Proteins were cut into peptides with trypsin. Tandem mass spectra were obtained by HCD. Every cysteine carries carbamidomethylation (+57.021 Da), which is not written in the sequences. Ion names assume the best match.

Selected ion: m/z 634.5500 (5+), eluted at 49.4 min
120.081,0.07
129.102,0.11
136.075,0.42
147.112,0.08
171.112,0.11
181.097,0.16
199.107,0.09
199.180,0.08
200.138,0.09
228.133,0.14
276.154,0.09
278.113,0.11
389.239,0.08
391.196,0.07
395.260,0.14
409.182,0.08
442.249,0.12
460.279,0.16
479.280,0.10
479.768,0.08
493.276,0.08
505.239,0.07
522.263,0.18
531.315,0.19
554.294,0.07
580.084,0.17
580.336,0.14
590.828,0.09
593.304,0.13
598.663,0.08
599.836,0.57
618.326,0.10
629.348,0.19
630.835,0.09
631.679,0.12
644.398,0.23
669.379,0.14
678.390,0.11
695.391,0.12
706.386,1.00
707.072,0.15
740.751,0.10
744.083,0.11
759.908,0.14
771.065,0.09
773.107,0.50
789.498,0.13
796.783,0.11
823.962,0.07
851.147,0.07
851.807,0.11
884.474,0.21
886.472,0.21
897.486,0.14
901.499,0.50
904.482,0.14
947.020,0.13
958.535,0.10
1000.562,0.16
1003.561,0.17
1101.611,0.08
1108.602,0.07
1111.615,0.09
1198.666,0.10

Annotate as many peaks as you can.
120.081: immonium F, 136.075: immonium Y, 278.113: b(2), 391.196: b(3), 505.239: b(4), 598.663: y(15)^3, 618.326: b(5), 631.679: y(16)^3, 669.379: y(17)^3, 695.391: y(12)^2, 707.072: y(18)^3, 740.751: y(19)^3, 759.908: y(13)^2, 773.107: y(20)^3, 796.783: y(21)^3, 823.962: y(14)^2, 851.147: y(22)^3, 897.486: y(15)^2, 947.020: y(16)^2, 1003.561: y(17)^2, 1101.611: y(19)-H2O^2

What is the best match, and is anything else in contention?
YNINIYAPTLLVFKEHINRPADVIQAR
Posterior probability: 99%